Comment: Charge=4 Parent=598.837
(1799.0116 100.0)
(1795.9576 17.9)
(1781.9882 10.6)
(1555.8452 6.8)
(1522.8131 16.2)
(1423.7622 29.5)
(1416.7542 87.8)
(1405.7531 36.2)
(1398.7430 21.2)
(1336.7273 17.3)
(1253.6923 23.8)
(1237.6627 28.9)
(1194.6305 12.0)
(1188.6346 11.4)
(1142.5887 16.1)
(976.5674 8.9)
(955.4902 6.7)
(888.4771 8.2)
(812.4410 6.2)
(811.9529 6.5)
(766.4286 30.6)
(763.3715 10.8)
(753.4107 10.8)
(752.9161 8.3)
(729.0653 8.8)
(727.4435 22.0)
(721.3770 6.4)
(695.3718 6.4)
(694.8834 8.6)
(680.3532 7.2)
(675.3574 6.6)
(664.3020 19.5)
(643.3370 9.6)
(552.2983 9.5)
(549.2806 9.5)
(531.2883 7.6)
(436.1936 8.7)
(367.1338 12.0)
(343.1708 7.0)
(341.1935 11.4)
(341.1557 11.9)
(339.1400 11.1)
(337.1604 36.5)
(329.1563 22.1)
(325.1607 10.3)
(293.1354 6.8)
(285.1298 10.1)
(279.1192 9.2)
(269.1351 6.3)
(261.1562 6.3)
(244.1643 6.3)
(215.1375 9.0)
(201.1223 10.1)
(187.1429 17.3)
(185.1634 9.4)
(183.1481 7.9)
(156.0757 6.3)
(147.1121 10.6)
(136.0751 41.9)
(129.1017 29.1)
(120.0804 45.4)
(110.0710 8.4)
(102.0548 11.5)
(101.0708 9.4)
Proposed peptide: EVVKKHSQFIGYPITLYLEK - 0.90
Modified residues: none
Elemental formula: C114H178N26O30
Monoisotopic mass: 2391.3202 Da
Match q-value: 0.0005
Measured neutral mass: 2391.319 Da
Interpreted peaks: {"147.1121": "y1", "552.2983": "y4", "766.4286": "y6", "976.5674": "y8", "1253.6923": "b11", "1416.7542": "b12", "129.1017": "y1-H2O", "1398.7430": "b12-H2O", "102.0548": "a1", "201.1223": "a2", "101.0708": "Q immonium", "110.0710": "H immonium", "120.0804": "F immonium", "136.0751": "Y immonium"}

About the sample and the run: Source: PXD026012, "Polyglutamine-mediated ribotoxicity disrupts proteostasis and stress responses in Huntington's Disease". Organisms in this study: Homo sapiens and Mus musculus. Sample conditions: method: HCD, Orbitrap MS/MS peak list (MaxQuant). For digestion, trypsin was used. Where isotope peaks gave a fragment's charge, it was converted to its singly charged m/z.